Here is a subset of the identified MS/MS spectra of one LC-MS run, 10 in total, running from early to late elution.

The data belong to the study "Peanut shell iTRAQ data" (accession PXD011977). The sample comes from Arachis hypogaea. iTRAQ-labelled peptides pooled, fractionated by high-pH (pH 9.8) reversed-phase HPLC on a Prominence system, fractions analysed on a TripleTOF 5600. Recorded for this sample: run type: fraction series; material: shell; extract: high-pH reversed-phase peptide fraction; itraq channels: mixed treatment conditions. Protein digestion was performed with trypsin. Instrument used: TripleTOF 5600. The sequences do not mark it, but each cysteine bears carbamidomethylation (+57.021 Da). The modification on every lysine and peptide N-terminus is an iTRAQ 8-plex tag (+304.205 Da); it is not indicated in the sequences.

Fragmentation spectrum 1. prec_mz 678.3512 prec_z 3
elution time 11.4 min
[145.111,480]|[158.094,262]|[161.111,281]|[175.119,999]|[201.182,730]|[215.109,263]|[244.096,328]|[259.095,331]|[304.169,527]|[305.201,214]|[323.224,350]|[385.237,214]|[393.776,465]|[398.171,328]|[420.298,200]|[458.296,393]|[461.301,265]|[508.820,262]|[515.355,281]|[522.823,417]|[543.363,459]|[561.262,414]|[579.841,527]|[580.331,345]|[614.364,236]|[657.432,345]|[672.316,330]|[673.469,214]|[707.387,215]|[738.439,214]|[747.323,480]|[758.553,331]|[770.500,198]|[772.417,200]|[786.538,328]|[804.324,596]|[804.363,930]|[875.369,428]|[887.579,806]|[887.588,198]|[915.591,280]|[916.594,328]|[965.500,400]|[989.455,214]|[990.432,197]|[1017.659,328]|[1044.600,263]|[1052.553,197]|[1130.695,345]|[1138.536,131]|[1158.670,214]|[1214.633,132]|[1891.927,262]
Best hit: RVLLEENAGGEQEER
Confidence: almost certain, 99%
Modified residues: only the fixed ones | Precursor error: -8.6 ppm | Precursor neutral mass: 2032.032 Da
Peak labels:
[145.111,480] (?)|[158.094,262] (y1-NH3+)|[161.111,281] (?)|[175.119,999] (y1+)|[201.182,730] (?)|[215.109,263] (?)|[244.096,328] (?)|[259.095,331] (?)|[304.169,527] (?)|[305.201,214] (?)|[323.224,350] (?)|[385.237,214] (?)|[393.776,465] (b4++)|[398.171,328] (?)|[420.298,200] (?)|[458.296,393] (b5++)|[461.301,265] (?)|[508.820,262] (?)|[515.355,281] (?)|[522.823,417] (b6++)|[543.363,459] (b2-NH3+)|[561.262,414] (y4+)|[579.841,527] (b7++)|[580.331,345] (?)|[614.364,236] (?)|[657.432,345] (?)|[672.316,330] (?)|[673.469,214] (b3+)|[707.387,215] (?)|[738.439,214] (?)|[747.323,480] (y6+)|[758.553,331] (a4+)|[770.500,198] (?)|[772.417,200] (?)|[786.538,328] (b4+)|[804.324,596] (?)|[804.363,930] (y7+)|[875.369,428] (y8+)|[887.579,806] (?)|[887.588,198] (?)|[915.591,280] (b5+)|[916.594,328] (?)|[965.500,400] (?)|[989.455,214] (?)|[990.432,197] (?)|[1017.659,328] (?)|[1044.600,263] (?)|[1052.553,197] (?)|[1130.695,345] (?)|[1138.536,131] (?)|[1158.670,214] (b7+)|[1214.633,132] (?)|[1891.927,262] (?)

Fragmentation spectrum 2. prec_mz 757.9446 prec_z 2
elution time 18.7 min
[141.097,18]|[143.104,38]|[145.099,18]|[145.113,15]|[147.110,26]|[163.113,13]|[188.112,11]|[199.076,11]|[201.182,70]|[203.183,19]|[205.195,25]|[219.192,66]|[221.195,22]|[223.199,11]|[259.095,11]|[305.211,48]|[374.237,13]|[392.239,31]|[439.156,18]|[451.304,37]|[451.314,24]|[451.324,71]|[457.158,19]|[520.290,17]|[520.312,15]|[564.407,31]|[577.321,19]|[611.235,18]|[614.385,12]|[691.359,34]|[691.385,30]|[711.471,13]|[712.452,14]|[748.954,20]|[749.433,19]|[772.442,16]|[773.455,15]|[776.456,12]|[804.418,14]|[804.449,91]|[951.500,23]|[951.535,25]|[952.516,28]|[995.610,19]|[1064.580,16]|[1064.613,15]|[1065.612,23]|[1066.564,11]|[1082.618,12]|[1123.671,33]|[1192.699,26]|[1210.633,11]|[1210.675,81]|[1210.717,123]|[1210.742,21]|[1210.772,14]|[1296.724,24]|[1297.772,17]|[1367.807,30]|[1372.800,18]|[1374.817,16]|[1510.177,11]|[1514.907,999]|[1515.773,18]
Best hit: SGAGNIFIK
Confidence: highly likely, 90%
Modified residues: only the fixed ones | Precursor error: -21.9 ppm | From protein: Polyadenylate-binding protein (Ahy_B10g103251, A0A444X3D0) | Species: Arachis hypogaea | Precursor neutral mass: 1513.875 Da
Peak labels:
[141.097,18] (?)|[143.104,38] (?)|[145.099,18] (?)|[145.113,15] (?)|[147.110,26] (?)|[163.113,13] (?)|[188.112,11] (?)|[199.076,11] (?)|[201.182,70] (?)|[203.183,19] (?)|[205.195,25] (?)|[219.192,66] (?)|[221.195,22] (?)|[223.199,11] (?)|[259.095,11] (?)|[305.211,48] (tag ion)|[374.237,13] (?)|[392.239,31] (b1+)|[439.156,18] (?)|[451.304,37] (?)|[451.314,24] (y1+)|[451.324,71] (?)|[457.158,19] (?)|[520.290,17] (?)|[520.312,15] (b3+)|[564.407,31] (y2+)|[577.321,19] (b4+)|[611.235,18] (?)|[614.385,12] (?)|[691.359,34] (b5+)|[691.385,30] (?)|[711.471,13] (y3+)|[712.452,14] (?)|[748.954,20] (p-H2O++)|[749.433,19] (?)|[772.442,16] (?)|[773.455,15] (?)|[776.456,12] (a6+)|[804.418,14] (?)|[804.449,91] (b6+)|[951.500,23] (?)|[951.535,25] (b7+)|[952.516,28] (?)|[995.610,19] (y6+)|[1064.580,16] (?)|[1064.613,15] (b8+)|[1065.612,23] (?)|[1066.564,11] (?)|[1082.618,12] (?)|[1123.671,33] (y8+)|[1192.699,26] (?)|[1210.633,11] (?)|[1210.675,81] (?)|[1210.717,123] (?)|[1210.742,21] (?)|[1210.772,14] (?)|[1296.724,24] (?)|[1297.772,17] (?)|[1367.807,30] (?)|[1372.800,18] (?)|[1374.817,16] (?)|[1510.177,11] (?)|[1514.907,999] (p+)|[1515.773,18] (?)

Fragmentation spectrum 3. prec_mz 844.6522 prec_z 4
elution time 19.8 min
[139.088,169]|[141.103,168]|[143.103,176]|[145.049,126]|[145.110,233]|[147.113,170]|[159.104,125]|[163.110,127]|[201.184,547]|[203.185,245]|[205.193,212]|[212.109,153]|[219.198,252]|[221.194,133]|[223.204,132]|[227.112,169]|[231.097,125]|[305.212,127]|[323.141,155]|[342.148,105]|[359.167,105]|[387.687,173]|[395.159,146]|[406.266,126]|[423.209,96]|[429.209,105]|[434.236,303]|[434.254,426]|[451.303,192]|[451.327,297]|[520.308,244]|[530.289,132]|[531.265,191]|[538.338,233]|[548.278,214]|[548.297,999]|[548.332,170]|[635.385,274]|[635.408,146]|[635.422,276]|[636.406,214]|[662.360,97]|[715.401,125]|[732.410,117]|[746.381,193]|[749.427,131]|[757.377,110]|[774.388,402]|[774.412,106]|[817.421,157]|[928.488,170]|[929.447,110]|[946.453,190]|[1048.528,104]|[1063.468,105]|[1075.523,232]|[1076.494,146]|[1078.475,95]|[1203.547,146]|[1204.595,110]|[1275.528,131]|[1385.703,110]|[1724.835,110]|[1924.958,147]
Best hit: ENPEATEQTFNSNISRDEMENPSK
Confidence: highly likely, 90%
Modified residues: only the fixed ones | Precursor error: -10.3 ppm | Precursor neutral mass: 3374.580 Da
Peak labels:
[139.088,169] (?)|[141.103,168] (?)|[143.103,176] (?)|[145.049,126] (?)|[145.110,233] (?)|[147.113,170] (?)|[159.104,125] (?)|[163.110,127] (?)|[201.184,547] (?)|[203.185,245] (?)|[205.193,212] (?)|[212.109,153] (?)|[219.198,252] (?)|[221.194,133] (?)|[223.204,132] (?)|[227.112,169] (?)|[231.097,125] (?)|[305.212,127] (tag ion)|[323.141,155] (?)|[342.148,105] (?)|[359.167,105] (int. SRD)|[387.687,173] (?)|[395.159,146] (?)|[406.266,126] (a1+)|[423.209,96] (?)|[429.209,105] (int. NSNI)|[434.236,303] (?)|[434.254,426] (b1+)|[451.303,192] (?)|[451.327,297] (y1+)|[520.308,244] (a2+)|[530.289,132] (b2-H2O+)|[531.265,191] (b2-NH3+)|[538.338,233] (?)|[548.278,214] (?)|[548.297,999] (b2+)|[548.332,170] (?)|[635.385,274] (?)|[635.408,146] (y3+)|[635.422,276] (?)|[636.406,214] (?)|[662.360,97] (?)|[715.401,125] (?)|[732.410,117] (y4-NH3+)|[746.381,193] (?)|[749.427,131] (?)|[757.377,110] (b4-NH3+)|[774.388,402] (b4+)|[774.412,106] (?)|[817.421,157] (?)|[928.488,170] (?)|[929.447,110] (b6-NH3+)|[946.453,190] (?)|[1048.528,104] (?)|[1063.468,105] (?)|[1075.523,232] (b7+)|[1076.494,146] (?)|[1078.475,95] (?)|[1203.547,146] (?)|[1204.595,110] (?)|[1275.528,131] (?)|[1385.703,110] (?)|[1724.835,110] (?)|[1924.958,147] (y14+)

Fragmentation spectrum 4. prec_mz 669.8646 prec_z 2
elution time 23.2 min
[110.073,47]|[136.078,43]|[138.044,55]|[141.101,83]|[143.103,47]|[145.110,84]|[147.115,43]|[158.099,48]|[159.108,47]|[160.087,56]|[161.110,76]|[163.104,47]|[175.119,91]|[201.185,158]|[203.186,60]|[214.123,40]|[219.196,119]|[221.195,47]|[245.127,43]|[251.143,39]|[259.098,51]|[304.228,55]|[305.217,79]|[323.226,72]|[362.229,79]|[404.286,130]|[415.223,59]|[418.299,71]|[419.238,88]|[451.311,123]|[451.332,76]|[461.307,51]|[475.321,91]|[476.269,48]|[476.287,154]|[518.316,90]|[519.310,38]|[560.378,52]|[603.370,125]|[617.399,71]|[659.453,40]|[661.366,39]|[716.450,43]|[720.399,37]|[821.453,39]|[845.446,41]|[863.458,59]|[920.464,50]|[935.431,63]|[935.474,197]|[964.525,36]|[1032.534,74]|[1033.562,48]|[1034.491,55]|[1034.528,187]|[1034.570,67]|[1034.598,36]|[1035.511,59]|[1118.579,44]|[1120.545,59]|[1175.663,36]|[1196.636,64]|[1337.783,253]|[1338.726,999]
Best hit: VNVMDTLSR
Confidence: almost certain, 99%
Modified residues: only the fixed ones | Precursor error: -10.0 ppm | From protein: 26S proteasome non-ATPase regulatory subunit 2 homolog (Ahy_A03g015199, A0A445E060) | Species: Arachis hypogaea | Precursor neutral mass: 1337.715 Da
Peak labels:
[110.073,47] (?)|[136.078,43] (?)|[138.044,55] (?)|[141.101,83] (?)|[143.103,47] (?)|[145.110,84] (?)|[147.115,43] (?)|[158.099,48] (?)|[159.108,47] (?)|[160.087,56] (?)|[161.110,76] (?)|[163.104,47] (?)|[175.119,91] (y1+)|[201.185,158] (?)|[203.186,60] (?)|[214.123,40] (?)|[219.196,119] (?)|[221.195,47] (?)|[245.127,43] (y2-NH3+)|[251.143,39] (?)|[259.098,51] (?)|[304.228,55] (?)|[305.217,79] (tag ion)|[323.226,72] (?)|[362.229,79] (?)|[404.286,130] (b1+)|[415.223,59] (?)|[418.299,71] (?)|[419.238,88] (?)|[451.311,123] (?)|[451.332,76] (?)|[461.307,51] (?)|[475.321,91] (?)|[476.269,48] (?)|[476.287,154] (y4+)|[518.316,90] (b2+)|[519.310,38] (?)|[560.378,52] (?)|[603.370,125] (?)|[617.399,71] (b3+)|[659.453,40] (?)|[661.366,39] (p-NH3++)|[716.450,43] (?)|[720.399,37] (?)|[821.453,39] (?)|[845.446,41] (b5-H2O+)|[863.458,59] (b5+)|[920.464,50] (?)|[935.431,63] (?)|[935.474,197] (y8+)|[964.525,36] (b6+)|[1032.534,74] (?)|[1033.562,48] (?)|[1034.491,55] (?)|[1034.528,187] (?)|[1034.570,67] (?)|[1034.598,36] (?)|[1035.511,59] (?)|[1118.579,44] (?)|[1120.545,59] (?)|[1175.663,36] (?)|[1196.636,64] (?)|[1337.783,253] (?)|[1338.726,999] (?)

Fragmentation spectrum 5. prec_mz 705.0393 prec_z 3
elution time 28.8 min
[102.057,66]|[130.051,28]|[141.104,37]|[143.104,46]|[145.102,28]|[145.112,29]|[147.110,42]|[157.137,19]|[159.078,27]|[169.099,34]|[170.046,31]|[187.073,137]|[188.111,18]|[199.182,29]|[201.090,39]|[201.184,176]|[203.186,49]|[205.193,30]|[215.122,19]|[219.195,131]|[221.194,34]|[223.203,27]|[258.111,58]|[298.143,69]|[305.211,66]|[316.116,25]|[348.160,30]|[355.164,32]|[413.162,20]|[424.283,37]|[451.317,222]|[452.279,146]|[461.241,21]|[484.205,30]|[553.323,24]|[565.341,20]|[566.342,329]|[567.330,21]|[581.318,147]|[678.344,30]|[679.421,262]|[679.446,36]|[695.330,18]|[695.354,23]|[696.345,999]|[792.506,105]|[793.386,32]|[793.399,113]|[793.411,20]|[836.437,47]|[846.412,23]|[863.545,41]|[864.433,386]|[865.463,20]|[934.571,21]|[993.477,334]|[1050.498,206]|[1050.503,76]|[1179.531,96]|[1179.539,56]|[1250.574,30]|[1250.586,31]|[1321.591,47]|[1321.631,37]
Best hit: FEDPAEGEAALIDK
Confidence: almost certain, 99%
Modified residues: only the fixed ones | Precursor error: -11.3 ppm | From protein: V-type proton ATPase catalytic subunit A (Ahy_A04g021649, A0A445DLJ6) | Species: Arachis hypogaea | Precursor neutral mass: 2112.096 Da
Peak labels:
[102.057,66] (?)|[130.051,28] (?)|[141.104,37] (?)|[143.104,46] (?)|[145.102,28] (?)|[145.112,29] (?)|[147.110,42] (?)|[157.137,19] (?)|[159.078,27] (?)|[169.099,34] (?)|[170.046,31] (?)|[187.073,137] (?)|[188.111,18] (?)|[199.182,29] (?)|[201.090,39] (?)|[201.184,176] (?)|[203.186,49] (?)|[205.193,30] (?)|[215.122,19] (?)|[219.195,131] (?)|[221.194,34] (?)|[223.203,27] (?)|[258.111,58] (?)|[298.143,69] (?)|[305.211,66] (tag ion)|[316.116,25] (?)|[348.160,30] (?)|[355.164,32] (?)|[413.162,20] (int. EDPA)|[424.283,37] (a1+)|[451.317,222] (y1+)|[452.279,146] (b1+)|[461.241,21] (?)|[484.205,30] (?)|[553.323,24] (a2+)|[565.341,20] (?)|[566.342,329] (y2+)|[567.330,21] (?)|[581.318,147] (b2+)|[678.344,30] (b3-H2O+)|[679.421,262] (y3+)|[679.446,36] (?)|[695.330,18] (?)|[695.354,23] (?)|[696.345,999] (b3+)|[792.506,105] (y4+)|[793.386,32] (?)|[793.399,113] (b4+)|[793.411,20] (?)|[836.437,47] (a5+)|[846.412,23] (b5-H2O+)|[863.545,41] (y5+)|[864.433,386] (b5+)|[865.463,20] (?)|[934.571,21] (y6+)|[993.477,334] (b6+)|[1050.498,206] (?)|[1050.503,76] (b7+)|[1179.531,96] (?)|[1179.539,56] (b8+)|[1250.574,30] (?)|[1250.586,31] (b9+)|[1321.591,47] (?)|[1321.631,37] (b10+)

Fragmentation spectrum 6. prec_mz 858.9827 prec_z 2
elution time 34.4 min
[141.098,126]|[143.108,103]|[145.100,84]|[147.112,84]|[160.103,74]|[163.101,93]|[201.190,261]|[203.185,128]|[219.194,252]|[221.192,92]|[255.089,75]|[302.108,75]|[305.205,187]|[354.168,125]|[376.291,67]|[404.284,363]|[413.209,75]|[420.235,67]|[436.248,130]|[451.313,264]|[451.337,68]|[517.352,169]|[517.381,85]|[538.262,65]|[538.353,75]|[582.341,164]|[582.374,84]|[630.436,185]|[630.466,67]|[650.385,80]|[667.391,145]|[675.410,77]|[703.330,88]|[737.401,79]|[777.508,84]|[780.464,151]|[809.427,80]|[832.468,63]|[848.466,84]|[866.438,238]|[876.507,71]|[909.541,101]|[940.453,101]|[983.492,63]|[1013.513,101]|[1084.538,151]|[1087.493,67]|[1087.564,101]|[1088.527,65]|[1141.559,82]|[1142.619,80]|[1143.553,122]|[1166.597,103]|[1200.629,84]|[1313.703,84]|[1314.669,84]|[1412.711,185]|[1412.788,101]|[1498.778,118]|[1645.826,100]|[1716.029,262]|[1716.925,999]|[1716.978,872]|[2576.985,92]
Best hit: VLLFGGEDMK
Confidence: highly likely, 90%
Modified residues: only the fixed ones | Precursor error: -13.6 ppm | Precursor neutral mass: 1715.951 Da
Peak labels:
[141.098,126] (?)|[143.108,103] (?)|[145.100,84] (?)|[147.112,84] (?)|[160.103,74] (?)|[163.101,93] (?)|[201.190,261] (?)|[203.185,128] (?)|[219.194,252] (?)|[221.192,92] (?)|[255.089,75] (?)|[302.108,75] (?)|[305.205,187] (?)|[354.168,125] (?)|[376.291,67] (a1+)|[404.284,363] (b1+)|[413.209,75] (?)|[420.235,67] (?)|[436.248,130] (?)|[451.313,264] (y1+)|[451.337,68] (?)|[517.352,169] (b2+)|[517.381,85] (?)|[538.262,65] (?)|[538.353,75] (?)|[582.341,164] (?)|[582.374,84] (?)|[630.436,185] (b3+)|[630.466,67] (?)|[650.385,80] (?)|[667.391,145] (?)|[675.410,77] (?)|[703.330,88] (?)|[737.401,79] (?)|[777.508,84] (b4+)|[780.464,151] (?)|[809.427,80] (?)|[832.468,63] (?)|[848.466,84] (?)|[866.438,238] (y5-NH3+)|[876.507,71] (?)|[909.541,101] (?)|[940.453,101] (y6+)|[983.492,63] (?)|[1013.513,101] (?)|[1084.538,151] (?)|[1087.493,67] (?)|[1087.564,101] (?)|[1088.527,65] (?)|[1141.559,82] (?)|[1142.619,80] (?)|[1143.553,122] (?)|[1166.597,103] (?)|[1200.629,84] (y8+)|[1313.703,84] (y9+)|[1314.669,84] (?)|[1412.711,185] (?)|[1412.788,101] (?)|[1498.778,118] (?)|[1645.826,100] (?)|[1716.029,262] (?)|[1716.925,999] (?)|[1716.978,872] (p+)|[2576.985,92] (?)

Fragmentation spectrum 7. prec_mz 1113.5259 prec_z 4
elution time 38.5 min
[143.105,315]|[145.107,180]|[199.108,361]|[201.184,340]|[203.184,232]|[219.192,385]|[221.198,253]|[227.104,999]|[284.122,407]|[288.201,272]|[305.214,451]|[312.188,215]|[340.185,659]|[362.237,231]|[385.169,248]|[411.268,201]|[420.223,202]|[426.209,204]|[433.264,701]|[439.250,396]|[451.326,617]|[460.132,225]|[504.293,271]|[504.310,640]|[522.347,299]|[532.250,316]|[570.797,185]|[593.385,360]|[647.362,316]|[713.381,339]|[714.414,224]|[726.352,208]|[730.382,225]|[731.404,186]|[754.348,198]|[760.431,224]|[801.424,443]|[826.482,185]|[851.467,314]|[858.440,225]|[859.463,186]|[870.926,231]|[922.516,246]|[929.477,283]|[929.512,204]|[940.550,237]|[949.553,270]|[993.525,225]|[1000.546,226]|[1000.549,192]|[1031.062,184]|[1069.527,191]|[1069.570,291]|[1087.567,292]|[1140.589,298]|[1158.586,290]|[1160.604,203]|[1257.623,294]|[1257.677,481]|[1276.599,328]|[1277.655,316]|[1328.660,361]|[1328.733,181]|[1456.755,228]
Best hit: QAPEAGAASAVAQEENDDDVPELVPGETFESAAEEAKA
Confidence: highly likely, 90%
Modified residues: only the fixed ones | Precursor error: -14.6 ppm | Precursor neutral mass: 4450.074 Da
Peak labels:
[143.105,315] (?)|[145.107,180] (?)|[199.108,361] (?)|[201.184,340] (?)|[203.184,232] (?)|[219.192,385] (?)|[221.198,253] (?)|[227.104,999] (?)|[284.122,407] (int. PGE)|[288.201,272] (?)|[305.214,451] (tag ion)|[312.188,215] (?)|[340.185,659] (int. PEL)|[362.237,231] (?)|[385.169,248] (int. PGET)|[411.268,201] (?)|[420.223,202] (?)|[426.209,204] (?)|[433.264,701] (b1+)|[439.250,396] (int. VPEL)|[451.326,617] (?)|[460.132,225] (int. NDDD)|[504.293,271] (?)|[504.310,640] (b2+)|[522.347,299] (y2+)|[532.250,316] (?)|[570.797,185] (?)|[593.385,360] (y3+)|[647.362,316] (?)|[713.381,339] (b4-NH3+)|[714.414,224] (?)|[726.352,208] (?)|[730.382,225] (?)|[731.404,186] (?)|[754.348,198] (?)|[760.431,224] (?)|[801.424,443] (?)|[826.482,185] (?)|[851.467,314] (y5+)|[858.440,225] (?)|[859.463,186] (?)|[870.926,231] (y14++)|[922.516,246] (y6+)|[929.477,283] (?)|[929.512,204] (b7+)|[940.550,237] (?)|[949.553,270] (?)|[993.525,225] (?)|[1000.546,226] (b8+)|[1000.549,192] (?)|[1031.062,184] (?)|[1069.527,191] (?)|[1069.570,291] (b9-H2O+)|[1087.567,292] (b9+)|[1140.589,298] (b10-H2O+)|[1158.586,290] (b10+)|[1160.604,203] (?)|[1257.623,294] (?)|[1257.677,481] (b11+)|[1276.599,328] (?)|[1277.655,316] (?)|[1328.660,361] (?)|[1328.733,181] (b12+)|[1456.755,228] (b13+)

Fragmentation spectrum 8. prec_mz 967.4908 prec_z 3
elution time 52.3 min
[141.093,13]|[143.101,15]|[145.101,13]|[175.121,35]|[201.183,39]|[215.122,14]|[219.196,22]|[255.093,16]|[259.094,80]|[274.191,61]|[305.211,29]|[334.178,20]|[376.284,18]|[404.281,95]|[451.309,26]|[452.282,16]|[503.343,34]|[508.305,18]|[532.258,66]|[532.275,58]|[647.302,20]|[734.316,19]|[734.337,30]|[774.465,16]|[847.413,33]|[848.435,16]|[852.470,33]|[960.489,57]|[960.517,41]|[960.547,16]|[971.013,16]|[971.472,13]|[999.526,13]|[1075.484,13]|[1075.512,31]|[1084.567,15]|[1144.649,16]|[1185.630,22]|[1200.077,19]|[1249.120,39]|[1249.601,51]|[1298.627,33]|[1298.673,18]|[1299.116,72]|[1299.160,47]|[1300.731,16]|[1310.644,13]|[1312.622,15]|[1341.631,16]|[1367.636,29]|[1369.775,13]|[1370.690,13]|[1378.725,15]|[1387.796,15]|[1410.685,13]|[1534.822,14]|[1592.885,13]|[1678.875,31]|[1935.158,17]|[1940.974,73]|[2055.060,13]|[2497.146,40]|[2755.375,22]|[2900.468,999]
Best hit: VVGALRDEGVSFGSFDILSDEEVR
Confidence: almost certain, 99%
Modified residues: only the fixed ones | Precursor error: -12.6 ppm | From protein: Thioredoxin domain-containing protein (Ahy_A03g011579, A0A445DR51) | Species: Arachis hypogaea | Precursor neutral mass: 2899.451 Da
Peak labels:
[141.093,13] (?)|[143.101,15] (?)|[145.101,13] (?)|[175.121,35] (y1+)|[201.183,39] (?)|[215.122,14] (?)|[219.196,22] (?)|[255.093,16] (?)|[259.094,80] (?)|[274.191,61] (y2+)|[305.211,29] (tag ion)|[334.178,20] (?)|[376.284,18] (a1+)|[404.281,95] (b1+)|[451.309,26] (?)|[452.282,16] (?)|[503.343,34] (b2+)|[508.305,18] (b7++)|[532.258,66] (?)|[532.275,58] (y4+)|[647.302,20] (y5+)|[734.316,19] (?)|[734.337,30] (y6+)|[774.465,16] (?)|[847.413,33] (y7+)|[848.435,16] (?)|[852.470,33] (?)|[960.489,57] (y8+)|[960.517,41] (?)|[960.547,16] (?)|[971.013,16] (b16++)|[971.472,13] (?)|[999.526,13] (?)|[1075.484,13] (?)|[1075.512,31] (y9+)|[1084.567,15] (?)|[1144.649,16] (b8+)|[1185.630,22] (?)|[1200.077,19] (?)|[1249.120,39] (y23++)|[1249.601,51] (?)|[1298.627,33] (?)|[1298.673,18] (?)|[1299.116,72] (?)|[1299.160,47] (?)|[1300.731,16] (b10+)|[1310.644,13] (?)|[1312.622,15] (?)|[1341.631,16] (?)|[1367.636,29] (?)|[1369.775,13] (b11-H2O+)|[1370.690,13] (?)|[1378.725,15] (?)|[1387.796,15] (b11+)|[1410.685,13] (?)|[1534.822,14] (b12+)|[1592.885,13] (?)|[1678.875,31] (b14+)|[1935.158,17] (?)|[1940.974,73] (b16+)|[2055.060,13] (?)|[2497.146,40] (?)|[2755.375,22] (?)|[2900.468,999] (p+)

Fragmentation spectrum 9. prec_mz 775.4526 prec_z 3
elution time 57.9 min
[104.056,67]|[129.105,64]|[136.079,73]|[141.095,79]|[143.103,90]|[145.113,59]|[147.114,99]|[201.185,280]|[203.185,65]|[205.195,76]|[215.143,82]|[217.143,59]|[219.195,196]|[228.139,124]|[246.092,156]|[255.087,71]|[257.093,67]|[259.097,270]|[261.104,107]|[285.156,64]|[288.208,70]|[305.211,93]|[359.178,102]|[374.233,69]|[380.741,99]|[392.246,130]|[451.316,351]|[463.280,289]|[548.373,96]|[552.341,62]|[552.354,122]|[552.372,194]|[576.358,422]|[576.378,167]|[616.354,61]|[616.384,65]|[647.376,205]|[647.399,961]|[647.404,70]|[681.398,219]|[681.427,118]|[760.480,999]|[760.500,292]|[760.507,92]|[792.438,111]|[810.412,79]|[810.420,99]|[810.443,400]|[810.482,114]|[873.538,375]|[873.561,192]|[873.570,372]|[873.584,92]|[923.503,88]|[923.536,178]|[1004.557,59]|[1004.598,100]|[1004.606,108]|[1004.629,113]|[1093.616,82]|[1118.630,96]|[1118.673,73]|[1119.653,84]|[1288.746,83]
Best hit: SALAILMNLGLIEETK
Confidence: almost certain, 99%
Modified residues: only the fixed ones | Precursor error: -12.3 ppm | Precursor neutral mass: 2323.336 Da
Peak labels:
[104.056,67] (immonium M)|[129.105,64] (?)|[136.079,73] (?)|[141.095,79] (?)|[143.103,90] (?)|[145.113,59] (?)|[147.114,99] (?)|[201.185,280] (?)|[203.185,65] (?)|[205.195,76] (?)|[215.143,82] (?)|[217.143,59] (?)|[219.195,196] (?)|[228.139,124] (?)|[246.092,156] (int. MN)|[255.087,71] (?)|[257.093,67] (?)|[259.097,270] (?)|[261.104,107] (?)|[285.156,64] (int. NLG)|[288.208,70] (?)|[305.211,93] (tag ion)|[359.178,102] (?)|[374.233,69] (?)|[380.741,99] (?)|[392.246,130] (b1+)|[451.316,351] (y1+)|[463.280,289] (b2+)|[548.373,96] (a3+)|[552.341,62] (?)|[552.354,122] (?)|[552.372,194] (y2+)|[576.358,422] (b3+)|[576.378,167] (?)|[616.354,61] (?)|[616.384,65] (?)|[647.376,205] (?)|[647.399,961] (?)|[647.404,70] (b4+)|[681.398,219] (y3+)|[681.427,118] (?)|[760.480,999] (b5+)|[760.500,292] (?)|[760.507,92] (?)|[792.438,111] (y4-H2O+)|[810.412,79] (?)|[810.420,99] (?)|[810.443,400] (y4+)|[810.482,114] (?)|[873.538,375] (?)|[873.561,192] (?)|[873.570,372] (b6+)|[873.584,92] (?)|[923.503,88] (?)|[923.536,178] (y5+)|[1004.557,59] (?)|[1004.598,100] (?)|[1004.606,108] (b7+)|[1004.629,113] (?)|[1093.616,82] (?)|[1118.630,96] (?)|[1118.673,73] (b8+)|[1119.653,84] (?)|[1288.746,83] (b10+)

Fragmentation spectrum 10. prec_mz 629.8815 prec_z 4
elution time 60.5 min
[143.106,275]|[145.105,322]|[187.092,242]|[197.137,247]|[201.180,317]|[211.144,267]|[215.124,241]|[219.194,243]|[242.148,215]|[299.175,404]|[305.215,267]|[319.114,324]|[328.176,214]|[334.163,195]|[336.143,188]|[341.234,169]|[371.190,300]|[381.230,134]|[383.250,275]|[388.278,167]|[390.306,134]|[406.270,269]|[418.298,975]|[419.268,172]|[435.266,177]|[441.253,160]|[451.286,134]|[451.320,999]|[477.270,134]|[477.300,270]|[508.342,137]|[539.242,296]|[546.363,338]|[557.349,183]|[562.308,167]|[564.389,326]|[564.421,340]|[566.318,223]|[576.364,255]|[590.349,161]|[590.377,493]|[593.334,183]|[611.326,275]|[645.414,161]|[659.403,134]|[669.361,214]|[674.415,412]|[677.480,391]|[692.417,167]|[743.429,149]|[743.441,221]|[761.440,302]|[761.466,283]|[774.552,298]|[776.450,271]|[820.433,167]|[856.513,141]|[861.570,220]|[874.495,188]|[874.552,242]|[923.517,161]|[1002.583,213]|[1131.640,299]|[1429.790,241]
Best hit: IQQSLQEIQGIISPLLK
Confidence: almost certain, 99%
Modified residues: only the fixed ones | Precursor error: -9.1 ppm | Precursor neutral mass: 2515.497 Da
Peak labels:
[143.106,275] (?)|[145.105,322] (?)|[187.092,242] (?)|[197.137,247] (?)|[201.180,317] (?)|[211.144,267] (?)|[215.124,241] (?)|[219.194,243] (?)|[242.148,215] (?)|[299.175,404] (?)|[305.215,267] (tag ion)|[319.114,324] (?)|[328.176,214] (?)|[334.163,195] (?)|[336.143,188] (?)|[341.234,169] (?)|[371.190,300] (int. LQE)|[381.230,134] (?)|[383.250,275] (?)|[388.278,167] (?)|[390.306,134] (a1+)|[406.270,269] (?)|[418.298,975] (b1+)|[419.268,172] (?)|[435.266,177] (?)|[441.253,160] (?)|[451.286,134] (?)|[451.320,999] (y1+)|[477.270,134] (?)|[477.300,270] (?)|[508.342,137] (?)|[539.242,296] (?)|[546.363,338] (b2+)|[557.349,183] (?)|[562.308,167] (?)|[564.389,326] (?)|[564.421,340] (?)|[566.318,223] (?)|[576.364,255] (?)|[590.349,161] (?)|[590.377,493] (?)|[593.334,183] (?)|[611.326,275] (?)|[645.414,161] (?)|[659.403,134] (?)|[669.361,214] (?)|[674.415,412] (b3+)|[677.480,391] (y3+)|[692.417,167] (?)|[743.429,149] (?)|[743.441,221] (b4-H2O+)|[761.440,302] (b4+)|[761.466,283] (?)|[774.552,298] (y4+)|[776.450,271] (?)|[820.433,167] (?)|[856.513,141] (b5-H2O+)|[861.570,220] (y5+)|[874.495,188] (?)|[874.552,242] (?)|[923.517,161] (?)|[1002.583,213] (b6+)|[1131.640,299] (b7+)|[1429.790,241] (b10+)